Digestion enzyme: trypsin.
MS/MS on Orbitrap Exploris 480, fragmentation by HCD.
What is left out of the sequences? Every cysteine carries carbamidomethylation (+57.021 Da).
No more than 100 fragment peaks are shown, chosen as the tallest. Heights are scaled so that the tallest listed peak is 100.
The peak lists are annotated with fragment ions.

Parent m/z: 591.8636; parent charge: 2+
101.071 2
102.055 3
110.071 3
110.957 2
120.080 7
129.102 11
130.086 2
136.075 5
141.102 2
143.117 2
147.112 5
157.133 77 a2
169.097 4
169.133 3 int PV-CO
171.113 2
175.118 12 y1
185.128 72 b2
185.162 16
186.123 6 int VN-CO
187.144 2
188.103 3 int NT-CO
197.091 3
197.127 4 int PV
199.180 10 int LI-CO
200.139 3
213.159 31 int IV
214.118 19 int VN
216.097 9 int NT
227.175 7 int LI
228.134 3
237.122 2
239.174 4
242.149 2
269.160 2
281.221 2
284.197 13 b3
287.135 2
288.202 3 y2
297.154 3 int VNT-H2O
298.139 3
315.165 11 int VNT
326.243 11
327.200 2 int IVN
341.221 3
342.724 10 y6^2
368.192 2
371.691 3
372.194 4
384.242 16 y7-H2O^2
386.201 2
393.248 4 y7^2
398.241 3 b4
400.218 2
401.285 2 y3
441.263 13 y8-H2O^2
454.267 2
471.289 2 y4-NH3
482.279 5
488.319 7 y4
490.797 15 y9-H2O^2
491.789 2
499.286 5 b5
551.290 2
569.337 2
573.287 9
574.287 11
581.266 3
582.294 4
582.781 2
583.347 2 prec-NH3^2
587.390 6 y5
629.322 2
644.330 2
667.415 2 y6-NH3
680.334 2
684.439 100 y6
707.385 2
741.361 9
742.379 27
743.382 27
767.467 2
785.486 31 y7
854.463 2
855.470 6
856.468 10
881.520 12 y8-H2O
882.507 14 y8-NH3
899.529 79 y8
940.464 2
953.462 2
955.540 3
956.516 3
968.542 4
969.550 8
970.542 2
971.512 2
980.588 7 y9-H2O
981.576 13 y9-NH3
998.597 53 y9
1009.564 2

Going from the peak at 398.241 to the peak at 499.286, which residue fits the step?
The difference is 101.045, which corresponds to threonine (T), residue mass 101.048.

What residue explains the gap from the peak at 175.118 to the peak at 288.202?
For a gap of 113.084, the match is leucine or isoleucine (L/I), with residue mass 113.084.

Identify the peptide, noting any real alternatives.
AIVNTPVSLIR (secure, 99%)

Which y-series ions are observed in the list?
y1, y2, y3, y4, y5, y6, y7, y8 and y9.